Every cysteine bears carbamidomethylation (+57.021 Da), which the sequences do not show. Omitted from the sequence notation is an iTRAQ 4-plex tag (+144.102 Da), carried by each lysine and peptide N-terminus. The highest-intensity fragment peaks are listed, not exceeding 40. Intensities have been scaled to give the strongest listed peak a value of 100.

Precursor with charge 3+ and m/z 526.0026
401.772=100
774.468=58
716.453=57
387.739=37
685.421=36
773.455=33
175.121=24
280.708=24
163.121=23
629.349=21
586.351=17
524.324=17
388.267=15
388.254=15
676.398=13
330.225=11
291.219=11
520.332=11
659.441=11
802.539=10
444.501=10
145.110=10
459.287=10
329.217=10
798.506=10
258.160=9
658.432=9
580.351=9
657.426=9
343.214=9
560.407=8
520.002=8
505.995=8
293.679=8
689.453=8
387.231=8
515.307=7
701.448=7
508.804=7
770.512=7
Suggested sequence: KLEDLELKR 90%
Modifications: only the fixed ones
Calculated monoisotopic mass: 1574.9721 Da
Mass error: +8.8 ppm
Share of listed intensity explained: 49%
Cleavages seen: 6 of 8
Source protein: Serine/threonine-protein phosphatase 2A 56 kDa regulatory subunit epsilon isoform (PPP2R5E, Q16537)
Protein positions: 449-457
Species: Homo sapiens
Residues the ladder does not order: L2-E3, L7-K8
Fragment matches: {"y1 +R": 175.12, "y3 +LK": 560.41, "y3^2": 280.71, "y4 +E": 689.45, "y5 +L": 802.54, "y5^2": 401.77, "y6^2 +D": 459.29, "y8^2 +LE": 580.35, "b3 +KLE": 659.44, "b3^2": 330.23, "b4 +D": 774.47, "b4^2": 387.74, "b6^2 +LE": 508.80, "b8^2 +LK": 701.45, "precursor-H2O^3": 520.00, "precursor-NH3^3": 520.33, "tag ion": 145.11}

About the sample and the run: Derived from Homo sapiens. Sample conditions: strain: HCT116; material: cells; health: colorectal cancer; itraq mix: metastatic clone (116, 117) vs non-metastatic parent clone (114, 115). Proteins were digested with trypsin. Mass spectrometer: LTQ Orbitrap Velos.